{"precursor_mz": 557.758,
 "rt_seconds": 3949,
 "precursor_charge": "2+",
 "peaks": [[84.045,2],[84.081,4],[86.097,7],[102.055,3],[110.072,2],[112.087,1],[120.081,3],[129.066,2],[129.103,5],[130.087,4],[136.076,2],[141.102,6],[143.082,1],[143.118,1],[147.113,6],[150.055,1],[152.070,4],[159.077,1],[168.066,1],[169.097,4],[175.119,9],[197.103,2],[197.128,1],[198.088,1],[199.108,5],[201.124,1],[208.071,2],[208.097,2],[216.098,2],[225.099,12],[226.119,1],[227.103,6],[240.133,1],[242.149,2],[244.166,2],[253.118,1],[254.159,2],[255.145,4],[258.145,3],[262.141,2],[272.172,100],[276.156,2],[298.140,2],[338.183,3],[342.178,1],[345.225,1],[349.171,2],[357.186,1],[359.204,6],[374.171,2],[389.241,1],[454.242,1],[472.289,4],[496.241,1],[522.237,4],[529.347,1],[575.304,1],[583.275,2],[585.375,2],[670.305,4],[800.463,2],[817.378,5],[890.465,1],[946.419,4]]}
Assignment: APEFSSFSDK, near certain
PTMs: none
Theoretical neutral mass: 1113.4979 Da
Intensity explained: 23%
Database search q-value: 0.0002
Stretches of unproven order: none
Assignments:
imm. E-H2O 84.045
imm. K-NH3 84.081
imm. E 102.055
imm. F 120.081
y1-H2O 129.103
y1-NH3 130.087
a2 141.102
y1 147.113
b2 169.097
y2 262.141
b3 298.140
y3 349.171
y4 496.241
y9 2+ 522.237
y5 583.275
y6 670.305
y7 817.378
y8 946.419

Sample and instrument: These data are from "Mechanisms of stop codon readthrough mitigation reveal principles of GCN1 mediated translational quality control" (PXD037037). Species in the dataset: Caenorhabditis elegans and Homo sapiens. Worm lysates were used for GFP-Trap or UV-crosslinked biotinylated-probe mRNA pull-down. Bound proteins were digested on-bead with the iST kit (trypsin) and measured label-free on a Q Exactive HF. Proteins were cut into peptides with trypsin. Instrument used: Q Exactive HF. Fragmentation used: HCD.